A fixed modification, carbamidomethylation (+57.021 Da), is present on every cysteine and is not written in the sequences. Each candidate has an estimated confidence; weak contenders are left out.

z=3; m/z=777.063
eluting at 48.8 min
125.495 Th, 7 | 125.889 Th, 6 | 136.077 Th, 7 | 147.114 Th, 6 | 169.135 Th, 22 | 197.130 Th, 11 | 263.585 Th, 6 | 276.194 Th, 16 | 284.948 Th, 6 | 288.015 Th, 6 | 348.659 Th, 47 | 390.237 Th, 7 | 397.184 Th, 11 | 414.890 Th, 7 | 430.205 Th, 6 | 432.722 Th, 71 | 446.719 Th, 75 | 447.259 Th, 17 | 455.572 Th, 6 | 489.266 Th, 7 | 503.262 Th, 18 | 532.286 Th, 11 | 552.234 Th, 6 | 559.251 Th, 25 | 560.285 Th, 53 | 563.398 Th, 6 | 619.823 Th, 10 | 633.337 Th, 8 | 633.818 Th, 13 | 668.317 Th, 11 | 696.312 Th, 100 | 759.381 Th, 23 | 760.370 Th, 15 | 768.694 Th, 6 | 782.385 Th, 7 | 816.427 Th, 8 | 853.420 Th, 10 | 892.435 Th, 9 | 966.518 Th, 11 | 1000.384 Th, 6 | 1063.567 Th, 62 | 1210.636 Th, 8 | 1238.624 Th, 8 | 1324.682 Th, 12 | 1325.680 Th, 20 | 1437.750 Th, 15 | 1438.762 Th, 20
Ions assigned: y1 (147.114); y6 (782.385); y7 (853.420); y8 (966.518); y9 (1063.567); y9^2+ (532.286); y10 (1210.636); y11 (1324.682); y12 (1437.750); b4 (430.205); b5 (559.251); b6 (696.312); b6^2+ (348.659); b7^2+ (397.184); b8 (892.435); b8^2+ (446.719); b9^2+ (503.262); b10^2+ (560.285); b11^2+ (633.818); b15-17^2+ (816.427); a6 (668.317); int PV-28 (169.135); int PV (197.130); imm. Y (136.077); y11 M+1 (1325.680); y12 M+1 (1438.762)
Ranking:
#1 RGSEEHPVINFPLATHFSYK - very high, 99%
Mods: none
Monoisotopic mass: 2328.1651 Da
Matched intensity: 70%
Bond coverage: 12 of 19
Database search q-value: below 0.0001
From protein: Single-stranded DNA-binding protein, mitochondrial (LOC113508427, A0A7E5X262)

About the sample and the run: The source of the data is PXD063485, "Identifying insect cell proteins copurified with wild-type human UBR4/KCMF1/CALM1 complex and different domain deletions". Origin (species): Trichoplusia ni. Recorded for this sample: strain: High Five cells; material: purified recombinant human UBR4/KCMF1/CALM1 complex with copurified insect proteins; extract: HisTrap affinity and size-exclusion purification. Protein digestion was performed with trypsin. The instrument in this experiment was Orbitrap Exploris 480; ions were fragmented by HCD.